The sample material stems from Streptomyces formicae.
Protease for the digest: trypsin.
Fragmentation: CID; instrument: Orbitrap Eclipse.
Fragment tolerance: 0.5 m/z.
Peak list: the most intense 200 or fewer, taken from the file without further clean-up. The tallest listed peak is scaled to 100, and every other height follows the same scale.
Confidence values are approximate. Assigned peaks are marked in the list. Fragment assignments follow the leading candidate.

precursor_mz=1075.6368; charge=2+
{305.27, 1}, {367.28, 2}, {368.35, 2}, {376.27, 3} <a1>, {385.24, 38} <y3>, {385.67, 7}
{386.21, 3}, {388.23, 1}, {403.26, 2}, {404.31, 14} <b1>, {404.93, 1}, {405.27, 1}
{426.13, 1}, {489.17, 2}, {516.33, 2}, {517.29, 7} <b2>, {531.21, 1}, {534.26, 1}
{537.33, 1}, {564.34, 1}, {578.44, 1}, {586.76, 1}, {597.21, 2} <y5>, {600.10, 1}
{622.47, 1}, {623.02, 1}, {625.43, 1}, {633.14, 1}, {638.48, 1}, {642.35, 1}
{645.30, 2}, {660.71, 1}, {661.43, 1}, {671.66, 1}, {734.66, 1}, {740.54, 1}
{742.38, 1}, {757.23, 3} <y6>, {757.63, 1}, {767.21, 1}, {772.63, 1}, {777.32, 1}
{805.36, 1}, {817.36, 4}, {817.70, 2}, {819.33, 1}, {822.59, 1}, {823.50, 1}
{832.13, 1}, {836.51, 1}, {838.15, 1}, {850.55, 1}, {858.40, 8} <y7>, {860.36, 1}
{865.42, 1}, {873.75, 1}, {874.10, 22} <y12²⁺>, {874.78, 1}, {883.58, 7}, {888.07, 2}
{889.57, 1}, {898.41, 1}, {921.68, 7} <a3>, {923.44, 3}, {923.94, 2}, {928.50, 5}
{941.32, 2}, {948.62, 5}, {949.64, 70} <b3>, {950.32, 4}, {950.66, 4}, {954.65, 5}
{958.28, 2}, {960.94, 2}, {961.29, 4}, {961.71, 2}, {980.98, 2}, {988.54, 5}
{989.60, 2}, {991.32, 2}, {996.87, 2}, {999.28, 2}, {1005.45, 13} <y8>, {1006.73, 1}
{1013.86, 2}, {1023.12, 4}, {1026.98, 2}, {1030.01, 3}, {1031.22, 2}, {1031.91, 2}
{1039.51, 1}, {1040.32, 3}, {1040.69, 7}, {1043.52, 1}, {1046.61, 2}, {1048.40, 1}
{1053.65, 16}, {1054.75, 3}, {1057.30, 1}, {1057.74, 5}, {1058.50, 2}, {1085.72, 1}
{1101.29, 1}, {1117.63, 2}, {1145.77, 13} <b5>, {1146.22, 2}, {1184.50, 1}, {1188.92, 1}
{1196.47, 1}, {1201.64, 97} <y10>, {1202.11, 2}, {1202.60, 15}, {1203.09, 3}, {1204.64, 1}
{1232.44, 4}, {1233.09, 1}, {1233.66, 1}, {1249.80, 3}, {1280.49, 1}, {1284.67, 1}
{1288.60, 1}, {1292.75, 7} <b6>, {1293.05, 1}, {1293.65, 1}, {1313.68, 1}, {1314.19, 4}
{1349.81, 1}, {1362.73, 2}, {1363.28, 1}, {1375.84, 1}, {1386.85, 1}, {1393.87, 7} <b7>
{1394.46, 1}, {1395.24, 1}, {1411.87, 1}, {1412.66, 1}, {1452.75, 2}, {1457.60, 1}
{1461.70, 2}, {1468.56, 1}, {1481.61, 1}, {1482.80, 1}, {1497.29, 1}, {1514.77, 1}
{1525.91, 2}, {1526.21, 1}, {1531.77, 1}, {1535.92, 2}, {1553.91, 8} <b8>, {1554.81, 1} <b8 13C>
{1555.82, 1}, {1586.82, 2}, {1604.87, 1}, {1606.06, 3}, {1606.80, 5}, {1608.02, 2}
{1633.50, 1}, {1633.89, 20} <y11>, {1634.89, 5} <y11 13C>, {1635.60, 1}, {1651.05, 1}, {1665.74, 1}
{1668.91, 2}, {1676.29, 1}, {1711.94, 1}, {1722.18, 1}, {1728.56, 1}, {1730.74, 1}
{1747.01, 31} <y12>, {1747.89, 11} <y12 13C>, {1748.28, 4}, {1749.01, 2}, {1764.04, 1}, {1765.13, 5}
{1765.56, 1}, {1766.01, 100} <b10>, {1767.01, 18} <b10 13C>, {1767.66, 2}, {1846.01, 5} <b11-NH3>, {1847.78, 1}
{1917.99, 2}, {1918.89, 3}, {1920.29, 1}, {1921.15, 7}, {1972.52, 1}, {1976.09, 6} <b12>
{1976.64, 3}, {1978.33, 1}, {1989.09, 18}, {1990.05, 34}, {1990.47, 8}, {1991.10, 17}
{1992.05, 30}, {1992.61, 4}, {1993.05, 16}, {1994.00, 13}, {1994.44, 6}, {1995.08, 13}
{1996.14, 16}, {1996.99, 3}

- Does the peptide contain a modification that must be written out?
  Yes, record a TMTpro tag on the N-terminus, a TMTpro tag on K3 and carbamidomethylation on C8.

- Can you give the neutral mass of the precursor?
  Evaluating 2 × (m/z − 1.00728) gives 2149.259 Da.

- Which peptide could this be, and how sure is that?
  (tmtpro)-VLK(tmtpro)PVFTC(cam)PDPIR (0.99)

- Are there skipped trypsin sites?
  It has none.

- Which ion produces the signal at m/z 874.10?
  Peak at m/z 874.10, assigned y12²⁺: the last 12 residues (LKPVFTCPDPIR), charge 2+.